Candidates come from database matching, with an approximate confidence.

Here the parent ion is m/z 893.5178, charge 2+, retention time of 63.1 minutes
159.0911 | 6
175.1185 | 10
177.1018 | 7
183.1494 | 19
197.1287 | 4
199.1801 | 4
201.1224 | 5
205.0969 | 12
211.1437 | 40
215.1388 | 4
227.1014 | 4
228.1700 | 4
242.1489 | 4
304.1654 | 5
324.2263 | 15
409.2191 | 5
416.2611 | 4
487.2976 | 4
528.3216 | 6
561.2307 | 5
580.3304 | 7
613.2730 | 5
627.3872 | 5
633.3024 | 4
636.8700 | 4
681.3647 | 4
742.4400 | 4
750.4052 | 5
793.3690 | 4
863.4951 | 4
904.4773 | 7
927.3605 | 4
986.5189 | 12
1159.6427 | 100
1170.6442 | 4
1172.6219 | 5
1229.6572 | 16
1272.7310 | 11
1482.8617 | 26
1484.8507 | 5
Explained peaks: 175.1185: y1 | 409.2191: y3 | 750.4052: y6 | 863.4951: y7 | 1159.6427: y10 | 580.3304: y10++ | 1272.7310: y11 | 636.8700: y11++ | 1482.8617: y13 | 205.0969: b2 | 304.1654: b3 | 627.3872: b6 | 177.1018: a2 | 183.1494: PL-CO internal | 197.1287: VP internal | 211.1437: PL internal | 242.1489: QL internal | 324.2263: PLL internal
Peptide call: GFVPLLPAQLILDFSR
Certainty: 0.99
Runners-up: none found
Mods: none
Theoretical neutral mass: 1785.0189 Da
Backbone bonds with an ion: 8 of 15
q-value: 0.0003
Measured neutral mass: 1785.021 Da
Likely co-fragmented peptide: YC[Carbamidomethyl]M[Oxidation]QLSQIQGLIGSVEEQLAQLR, 3+, precursor 894.12. Ions: 416.2611: y3 | 487.2976: y4 | 986.5189: y8 | 1172.6219: y10

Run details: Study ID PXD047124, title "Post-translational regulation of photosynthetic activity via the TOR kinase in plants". The sample was obtained from Nicotiana benthamiana. Conditions of this sample: material: leaf; treatment: biotin labelling; time: 2 h; extract: streptavidin enrichment of biotinylated proteins. Digest: trypsin. The fragmentation method was HCD, and the measurements were made on Q Exactive.